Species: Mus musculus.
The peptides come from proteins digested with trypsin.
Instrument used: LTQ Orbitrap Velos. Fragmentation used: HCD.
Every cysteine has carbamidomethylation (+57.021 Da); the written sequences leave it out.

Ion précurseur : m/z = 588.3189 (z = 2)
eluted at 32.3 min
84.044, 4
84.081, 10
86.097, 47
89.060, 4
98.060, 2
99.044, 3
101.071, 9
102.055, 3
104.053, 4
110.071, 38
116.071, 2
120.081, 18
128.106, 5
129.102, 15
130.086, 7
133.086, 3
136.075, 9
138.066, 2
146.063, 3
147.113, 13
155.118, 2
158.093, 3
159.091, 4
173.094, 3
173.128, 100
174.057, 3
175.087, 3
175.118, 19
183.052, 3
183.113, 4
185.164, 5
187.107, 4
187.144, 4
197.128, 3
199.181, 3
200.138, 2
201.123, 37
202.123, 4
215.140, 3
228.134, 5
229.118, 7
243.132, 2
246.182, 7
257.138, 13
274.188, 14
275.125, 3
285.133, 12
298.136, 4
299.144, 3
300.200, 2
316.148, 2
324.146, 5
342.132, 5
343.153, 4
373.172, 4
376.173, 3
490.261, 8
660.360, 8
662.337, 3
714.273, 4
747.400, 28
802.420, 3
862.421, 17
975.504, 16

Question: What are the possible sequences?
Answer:
- TVLDSGISEVR [0.99]

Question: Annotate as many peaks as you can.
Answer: 173.13 [a2] | 86.10 [L/I immonium] | 201.12 [b2] | 747.40 [y7] | 175.12 [y1] | 862.42 [y8] | 975.50 [y9] | 274.19 [y2] | 660.36 [y6] | 490.26 [y4] | 229.12 [int. LD] | 84.04 [E-H2O immonium] | 298.14 [int. LDS-H2O] | 373.17 [int. LDSG] | 183.11 [b2-H2O] | 158.09 [y1-NH3] | 102.06 [E immonium] | 316.15 [int. LDS]

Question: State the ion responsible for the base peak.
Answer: The ion a2 accounts for m/z 173.128: the first 2 residues (TV), charge 1+, minus CO.

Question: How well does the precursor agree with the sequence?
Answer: +3.3 ppm, based on a calculated m/z of 588.3170.

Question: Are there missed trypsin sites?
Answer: No.

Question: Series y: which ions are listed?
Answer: y1, y2, y4, y6, y7, y8 and y9.